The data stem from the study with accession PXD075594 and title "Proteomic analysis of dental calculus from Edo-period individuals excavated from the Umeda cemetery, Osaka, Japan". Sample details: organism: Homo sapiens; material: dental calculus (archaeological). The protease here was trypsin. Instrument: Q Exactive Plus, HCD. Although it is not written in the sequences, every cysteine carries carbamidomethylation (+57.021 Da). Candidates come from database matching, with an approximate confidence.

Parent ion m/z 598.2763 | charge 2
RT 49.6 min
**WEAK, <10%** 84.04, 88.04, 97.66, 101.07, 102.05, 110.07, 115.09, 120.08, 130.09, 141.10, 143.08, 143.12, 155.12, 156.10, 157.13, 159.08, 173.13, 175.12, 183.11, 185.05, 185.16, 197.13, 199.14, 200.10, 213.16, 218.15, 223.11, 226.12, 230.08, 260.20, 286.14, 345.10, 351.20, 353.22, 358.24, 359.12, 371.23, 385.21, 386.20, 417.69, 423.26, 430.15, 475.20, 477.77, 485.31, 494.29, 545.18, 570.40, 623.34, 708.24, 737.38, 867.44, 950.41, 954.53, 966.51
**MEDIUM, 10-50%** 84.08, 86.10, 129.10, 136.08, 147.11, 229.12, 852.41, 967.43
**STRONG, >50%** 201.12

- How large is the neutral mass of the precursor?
  It is 1194.538 Da, since (m/z − 1.00728) × 2 gives that value.

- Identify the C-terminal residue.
  It is lysine (K).

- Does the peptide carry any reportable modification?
  No, there is none to report.

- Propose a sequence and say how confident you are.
  DLDDNEAYLK
Chance of being right: 99%

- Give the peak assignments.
  imm. E-H2O at 84.04, imm. K-NH3 at 84.08, imm. L/I at 86.10, a1 at 88.04, imm. E at 102.05, y1-H2O at 129.10, y1-NH3 at 130.09, imm. Y at 136.08, y1 at 147.11, a2 at 201.12, b2 at 229.12, int DN at 230.08, y2 at 260.20, int DDN at 345.10, int DNE at 359.12, y3 at 423.26, int DNEA at 430.15, y4 at 494.29, y5 at 623.34, y6 at 737.38, y7 at 852.41, y8-NH3 at 950.41, y8 at 967.43

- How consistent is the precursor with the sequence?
  The error is -2.0 ppm, given a calculated m/z of 598.2775.

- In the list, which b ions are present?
  b2.

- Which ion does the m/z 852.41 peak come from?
  m/z 852.41 = y7; the last 7 residues (DNEAYLK), charge 1+.